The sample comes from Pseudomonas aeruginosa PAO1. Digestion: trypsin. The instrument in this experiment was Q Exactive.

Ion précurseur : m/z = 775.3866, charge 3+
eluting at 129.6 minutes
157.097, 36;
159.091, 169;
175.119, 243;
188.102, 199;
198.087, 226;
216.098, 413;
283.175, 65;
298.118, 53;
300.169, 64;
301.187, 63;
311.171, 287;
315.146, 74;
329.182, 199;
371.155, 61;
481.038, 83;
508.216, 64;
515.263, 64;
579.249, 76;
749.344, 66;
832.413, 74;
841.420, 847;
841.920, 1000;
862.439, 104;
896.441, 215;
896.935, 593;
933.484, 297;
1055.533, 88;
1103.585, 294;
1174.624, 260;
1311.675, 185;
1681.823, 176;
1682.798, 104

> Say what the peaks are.
y16²⁺ M+1 at 841.920; y16²⁺ at 841.420; y17-NH3²⁺ at 896.935; b2 at 216.098; y8 at 933.484; y10 at 1103.585; b3-H2O at 311.171; y11 at 1174.624; y1 at 175.119; b2-H2O at 198.087; y17-H2O²⁺ at 896.441; a2 at 188.102; b3 at 329.182; y12 at 1311.675; y16 at 1681.823; imm. W at 159.091; y7 at 862.439; internal PGTDHA at 579.249; internal WQ at 315.146; y16-H2O²⁺ at 832.413; internal LW at 300.169; b4 at 515.263; internal PGTDH at 508.216; a3 at 301.187; internal PGTD at 371.155

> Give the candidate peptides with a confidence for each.
NTLWQPGTDHAGIATQMVVER
Chance of being right: 99%
Alternative assignments: none in contention